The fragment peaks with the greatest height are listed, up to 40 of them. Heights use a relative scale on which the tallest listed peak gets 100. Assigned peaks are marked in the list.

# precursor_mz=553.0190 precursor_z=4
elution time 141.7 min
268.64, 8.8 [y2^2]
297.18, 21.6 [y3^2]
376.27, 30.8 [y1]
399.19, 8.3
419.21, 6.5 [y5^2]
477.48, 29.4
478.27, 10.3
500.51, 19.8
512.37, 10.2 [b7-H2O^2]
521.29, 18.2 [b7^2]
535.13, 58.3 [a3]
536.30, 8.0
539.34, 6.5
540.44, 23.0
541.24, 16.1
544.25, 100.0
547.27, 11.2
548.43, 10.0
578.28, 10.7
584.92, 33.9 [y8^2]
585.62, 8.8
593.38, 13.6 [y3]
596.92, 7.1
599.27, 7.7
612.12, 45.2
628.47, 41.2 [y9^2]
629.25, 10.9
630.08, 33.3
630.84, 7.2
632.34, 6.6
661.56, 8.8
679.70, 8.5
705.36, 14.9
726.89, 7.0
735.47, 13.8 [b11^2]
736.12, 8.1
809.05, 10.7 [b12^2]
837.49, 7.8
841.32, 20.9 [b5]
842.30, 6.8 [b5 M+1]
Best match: [TMT6plex]-EGFYDLSSEDPFGC[Carbamidomethyl]K[TMT6plex] (prob. 99%)
PTMs: a TMT 6/10/11-plex tag on the N-terminus, carbamidomethylation on C14 and a TMT 6/10/11-plex tag on K15 | Monoisotopic mass: 2208.0451 Da | Share of listed intensity explained: 40% | Backbone bonds with an ion: 8 of 14 | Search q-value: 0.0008 | Neutral mass: 2208.047 Da | Stretches of unproven order: E1-D5, S8-D10

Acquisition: Sampled organism(s): Homo sapiens. The proteins underwent trypsin digestion. Instrument: Orbitrap Fusion; fragmentation: CID. The fragment scans are low resolution (about ±0.5 m/z).